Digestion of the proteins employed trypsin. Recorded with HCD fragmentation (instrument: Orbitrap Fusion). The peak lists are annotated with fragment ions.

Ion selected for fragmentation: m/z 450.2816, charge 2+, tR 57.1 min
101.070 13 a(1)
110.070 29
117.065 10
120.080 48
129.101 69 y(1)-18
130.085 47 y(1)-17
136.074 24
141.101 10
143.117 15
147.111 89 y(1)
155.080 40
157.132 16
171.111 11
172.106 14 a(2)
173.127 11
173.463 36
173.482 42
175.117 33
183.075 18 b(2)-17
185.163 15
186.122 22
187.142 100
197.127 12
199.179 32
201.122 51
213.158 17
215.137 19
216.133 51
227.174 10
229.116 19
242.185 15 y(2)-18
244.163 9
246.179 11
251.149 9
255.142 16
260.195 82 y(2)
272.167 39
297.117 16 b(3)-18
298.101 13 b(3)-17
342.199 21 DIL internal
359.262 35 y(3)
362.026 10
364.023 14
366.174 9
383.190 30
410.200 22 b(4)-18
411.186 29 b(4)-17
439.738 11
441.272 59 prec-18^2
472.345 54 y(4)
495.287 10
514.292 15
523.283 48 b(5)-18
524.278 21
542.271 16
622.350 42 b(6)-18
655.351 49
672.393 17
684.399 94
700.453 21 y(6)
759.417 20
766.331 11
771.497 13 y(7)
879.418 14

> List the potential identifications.
QADILVLK [very strong, 99%]